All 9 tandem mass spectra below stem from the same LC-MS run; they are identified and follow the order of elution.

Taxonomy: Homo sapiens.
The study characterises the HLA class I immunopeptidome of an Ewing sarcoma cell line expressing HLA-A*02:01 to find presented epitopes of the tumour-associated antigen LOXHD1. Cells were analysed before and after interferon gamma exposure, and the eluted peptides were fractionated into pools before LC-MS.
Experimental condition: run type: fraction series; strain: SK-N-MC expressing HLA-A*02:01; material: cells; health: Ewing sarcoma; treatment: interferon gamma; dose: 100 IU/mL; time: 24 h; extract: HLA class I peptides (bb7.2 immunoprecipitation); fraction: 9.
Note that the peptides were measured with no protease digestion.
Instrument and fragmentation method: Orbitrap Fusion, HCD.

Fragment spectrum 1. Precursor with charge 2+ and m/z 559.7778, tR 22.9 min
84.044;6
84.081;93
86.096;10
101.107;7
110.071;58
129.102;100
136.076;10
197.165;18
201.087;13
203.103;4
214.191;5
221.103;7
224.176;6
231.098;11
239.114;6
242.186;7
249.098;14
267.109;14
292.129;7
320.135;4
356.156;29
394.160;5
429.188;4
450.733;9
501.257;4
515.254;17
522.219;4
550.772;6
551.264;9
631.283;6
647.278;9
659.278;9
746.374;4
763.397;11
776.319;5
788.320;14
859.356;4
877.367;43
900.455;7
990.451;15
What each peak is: 356.16 is y3, 647.28 is y5, 776.32 is y6, 877.37 is y7, 990.45 is y8, 242.19 is b2, 763.40 is b6, 900.46 is b7, 450.73 is b7²⁺, 515.25 is b8²⁺, 201.09 is y2-H2O, 859.36 is y7-H2O, 224.18 is b2-H2O, 746.37 is b6-NH3, 101.11 is a1, 214.19 is a2, 550.77 is p-H2O²⁺, 551.26 is p-NH3²⁺, 203.10 is int(TE-CO), 231.10 is int(TE), 239.11 is int(HE-CO), 249.10 is int(HE-H2O), 267.11 is int(HE), 292.13 is int(YQ), 394.16 is int(TEY), 429.19 is int(YQH), 522.22 is int(TEYQ), 84.04 is E-H2O immonium, 84.08 is K-NH3 immonium, 86.10 is L/I immonium, 110.07 is H immonium, 136.08 is Y immonium
Peptide matches: {"KITEYQHEA": "secure"}

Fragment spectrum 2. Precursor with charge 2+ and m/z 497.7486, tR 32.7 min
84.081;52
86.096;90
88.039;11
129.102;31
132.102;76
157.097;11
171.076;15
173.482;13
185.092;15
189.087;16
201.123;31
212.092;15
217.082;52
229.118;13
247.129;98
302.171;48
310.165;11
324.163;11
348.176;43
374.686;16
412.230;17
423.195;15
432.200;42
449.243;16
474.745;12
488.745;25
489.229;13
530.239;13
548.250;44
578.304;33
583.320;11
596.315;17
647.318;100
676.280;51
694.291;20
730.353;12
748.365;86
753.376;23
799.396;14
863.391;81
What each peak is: 132.10 is y1, 247.13 is y2, 348.18 is y3, 548.25 is b5, 647.32 is b6, 324.16 is b6²⁺, 748.37 is b7, 374.69 is b7²⁺, 863.39 is b8, 432.20 is b8²⁺, 229.12 is y2-H2O, 530.24 is b5-H2O, 583.32 is b6-CH4SO, 730.35 is b7-H2O, 799.40 is b8-CH4SO, 423.20 is b8-H2O²⁺, 488.75 is p-H2O²⁺, 489.23 is p-NH3²⁺, 189.09 is int(TD-CO), 201.12 is int(VT), 217.08 is int(TD), 84.08 is K-NH3 immonium, 86.10 is L/I immonium, 88.04 is D immonium
Peptide matches: {"KM[+15.9949]ANSVTDL": "secure"}

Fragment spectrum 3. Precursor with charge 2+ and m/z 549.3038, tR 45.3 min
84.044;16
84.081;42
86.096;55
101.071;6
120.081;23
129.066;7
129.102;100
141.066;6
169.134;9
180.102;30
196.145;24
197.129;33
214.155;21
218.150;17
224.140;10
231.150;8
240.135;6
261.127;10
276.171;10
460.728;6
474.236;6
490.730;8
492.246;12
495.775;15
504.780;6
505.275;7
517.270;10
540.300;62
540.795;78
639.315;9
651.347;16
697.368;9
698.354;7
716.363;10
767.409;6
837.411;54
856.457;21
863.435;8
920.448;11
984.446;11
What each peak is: 218.15 is y2, 856.46 is y7, 504.78 is b8²⁺, 224.14 is b2-H2O, 716.36 is b6-NH3, 863.44 is b7-NH3, 495.78 is b8-H2O²⁺, 101.07 is a1, 214.16 is a2, 540.30 is p-H2O²⁺, 540.80 is p-NH3²⁺, 276.17 is int(KF), 492.25 is int(SEKF), 84.04 is E-H2O immonium, 84.08 is K-NH3 immonium, 86.10 is L/I immonium, 120.08 is F immonium
Peptide matches: {"QLSEKFFKA": "probable"}

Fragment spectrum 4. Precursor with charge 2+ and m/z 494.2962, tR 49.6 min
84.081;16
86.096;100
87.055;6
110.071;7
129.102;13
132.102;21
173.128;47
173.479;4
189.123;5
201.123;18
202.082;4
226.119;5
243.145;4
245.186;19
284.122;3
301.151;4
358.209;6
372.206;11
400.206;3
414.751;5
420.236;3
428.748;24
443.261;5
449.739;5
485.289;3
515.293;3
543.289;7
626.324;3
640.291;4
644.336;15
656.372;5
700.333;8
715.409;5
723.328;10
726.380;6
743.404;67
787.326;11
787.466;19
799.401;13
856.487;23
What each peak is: 132.10 is y1, 245.19 is y2, 787.47 is y7, 201.12 is b2, 443.26 is b4, 644.34 is b6, 743.40 is b7, 372.21 is b7²⁺, 856.49 is b8, 428.75 is b8²⁺, 626.32 is b6-H2O, 726.38 is b7-NH3, 420.24 is b8-NH3²⁺, 173.13 is a2, 715.41 is a7, 485.29 is p-H2O²⁺, 202.08 is int(SN), 243.15 is int(NK), 301.15 is int(SNV), 84.08 is K-NH3 immonium, 86.10 is L/I immonium, 87.06 is N immonium
Peptide matches: {"SLNKSNVLL": "secure"}

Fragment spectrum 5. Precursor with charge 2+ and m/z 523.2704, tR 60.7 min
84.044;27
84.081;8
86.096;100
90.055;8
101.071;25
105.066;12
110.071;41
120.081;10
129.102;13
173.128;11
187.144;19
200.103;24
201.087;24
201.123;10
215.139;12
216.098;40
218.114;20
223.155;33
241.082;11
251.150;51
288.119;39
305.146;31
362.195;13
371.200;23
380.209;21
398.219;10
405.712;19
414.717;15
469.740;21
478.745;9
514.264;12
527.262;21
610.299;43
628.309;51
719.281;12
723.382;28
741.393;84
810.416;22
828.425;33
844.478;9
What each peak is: 90.06 is y1, 218.11 is y2, 305.15 is y3, 251.15 is b2, 398.22 is b3, 527.26 is b4, 628.31 is b5, 741.39 is b6, 371.20 is b6²⁺, 828.43 is b7, 414.72 is b7²⁺, 478.75 is b8²⁺, 200.10 is y2-H2O, 201.09 is y2-NH3, 288.12 is y3-NH3, 380.21 is b3-H2O, 610.30 is b5-H2O, 723.38 is b6-H2O, 362.20 is b6-H2O²⁺, 810.42 is b7-H2O, 405.71 is b7-H2O²⁺, 469.74 is b8-H2O²⁺, 223.16 is a2, 514.26 is p-H2O²⁺, 173.13 is int(IS-CO), 187.14 is int(TI-CO), 201.12 is int(IS), 215.14 is int(TI), 216.10 is int(SQ), 84.04 is E-H2O immonium, 86.10 is L/I immonium, 101.07 is Q immonium, 110.07 is H immonium, 120.08 is F immonium
Peptide matches: {"HLFETISQA": "secure"}

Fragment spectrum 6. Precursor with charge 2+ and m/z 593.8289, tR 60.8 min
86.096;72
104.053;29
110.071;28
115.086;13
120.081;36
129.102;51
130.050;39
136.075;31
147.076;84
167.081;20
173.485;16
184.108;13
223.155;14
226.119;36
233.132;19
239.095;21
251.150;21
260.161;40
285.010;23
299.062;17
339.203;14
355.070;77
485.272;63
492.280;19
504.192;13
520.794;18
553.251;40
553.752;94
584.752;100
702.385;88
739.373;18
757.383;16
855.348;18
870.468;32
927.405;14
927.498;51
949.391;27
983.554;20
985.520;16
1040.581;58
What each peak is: 147.08 is y1, 260.16 is y2, 485.27 is y4, 702.39 is b6, 927.50 is b8, 1040.58 is b9, 520.79 is b9²⁺, 130.05 is y1-NH3, 339.20 is int(LPQ), 86.10 is L/I immonium, 104.05 is M immonium
Peptide matches: {"KIMESLPQIQ": "probable"}

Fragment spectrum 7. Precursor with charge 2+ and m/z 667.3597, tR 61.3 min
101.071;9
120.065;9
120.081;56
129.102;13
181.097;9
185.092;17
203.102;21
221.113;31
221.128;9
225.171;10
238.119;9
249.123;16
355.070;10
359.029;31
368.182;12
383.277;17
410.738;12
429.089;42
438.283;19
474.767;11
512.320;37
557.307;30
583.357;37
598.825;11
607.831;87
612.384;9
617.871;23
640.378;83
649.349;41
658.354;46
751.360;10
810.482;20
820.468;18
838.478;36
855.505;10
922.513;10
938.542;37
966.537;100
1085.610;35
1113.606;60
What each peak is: 120.07 is y1, 221.11 is y2, 368.18 is y3, 751.36 is y7, 383.28 is b3, 512.32 is b4, 583.36 is b5, 640.38 is b6, 838.48 is b8, 966.54 is b9, 1113.61 is b10, 557.31 is b10²⁺, 607.83 is b11²⁺, 203.10 is y2-H2O, 820.47 is b8-H2O, 410.74 is b8-H2O²⁺, 474.77 is b9-H2O²⁺, 598.83 is b11-H2O²⁺, 612.38 is a6, 810.48 is a8, 938.54 is a9, 1085.61 is a10, 658.35 is p-H2O²⁺, 221.13 is int(FT-CO), 249.12 is int(FT), 101.07 is Q immonium, 120.08 is F immonium
Peptide matches: {"RLLEAGPTQFTT": "secure"}

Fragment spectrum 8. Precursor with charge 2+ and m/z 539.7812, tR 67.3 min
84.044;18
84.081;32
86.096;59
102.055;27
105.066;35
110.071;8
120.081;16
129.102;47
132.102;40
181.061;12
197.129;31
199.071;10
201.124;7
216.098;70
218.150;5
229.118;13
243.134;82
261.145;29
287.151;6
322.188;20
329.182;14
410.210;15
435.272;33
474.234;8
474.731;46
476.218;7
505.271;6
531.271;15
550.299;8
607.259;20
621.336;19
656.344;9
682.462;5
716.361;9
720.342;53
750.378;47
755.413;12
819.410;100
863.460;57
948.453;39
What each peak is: 132.10 is y1, 435.27 is y3, 550.30 is y4, 621.34 is y5, 750.38 is y6, 863.46 is y7, 216.10 is b2, 329.18 is b3, 474.23 is b8²⁺, 199.07 is b2-NH3, 531.27 is p-NH3²⁺, 84.04 is E-H2O immonium, 86.10 is L/I immonium, 102.06 is E immonium, 120.08 is F immonium
Peptide matches: {"SQIEADFRL": "secure"}
Probable second peptide in the scan: KM[+15.9949]AEMLVEL, 2+, precursor 540.28. Ions: 261.15 is y2, 476.22 is b4, 607.26 is b5, 720.34 is b6, 819.41 is b7, 948.45 is b8

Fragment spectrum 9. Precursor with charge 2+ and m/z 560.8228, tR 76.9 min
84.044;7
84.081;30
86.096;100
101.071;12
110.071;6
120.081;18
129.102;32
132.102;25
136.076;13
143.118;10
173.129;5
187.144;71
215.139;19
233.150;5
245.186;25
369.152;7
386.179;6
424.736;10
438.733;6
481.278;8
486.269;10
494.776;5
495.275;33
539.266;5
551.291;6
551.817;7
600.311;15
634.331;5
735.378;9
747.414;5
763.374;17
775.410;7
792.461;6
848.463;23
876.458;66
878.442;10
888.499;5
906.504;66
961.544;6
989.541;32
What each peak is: 132.10 is y1, 245.19 is y2, 792.46 is y6, 906.50 is y7, 215.14 is b2, 600.31 is b5, 763.37 is b6, 876.46 is b7, 438.73 is b7²⁺, 989.54 is b8, 495.28 is b8²⁺, 888.50 is y7-H2O, 486.27 is b8-H2O²⁺, 187.14 is a2, 735.38 is a6, 848.46 is a7, 961.54 is a8, 551.82 is p-H2O²⁺, 386.18 is int(NDR), 86.10 is L/I immonium, 136.08 is Y immonium
Peptide matches: {"TLNDRYLLL": "secure"}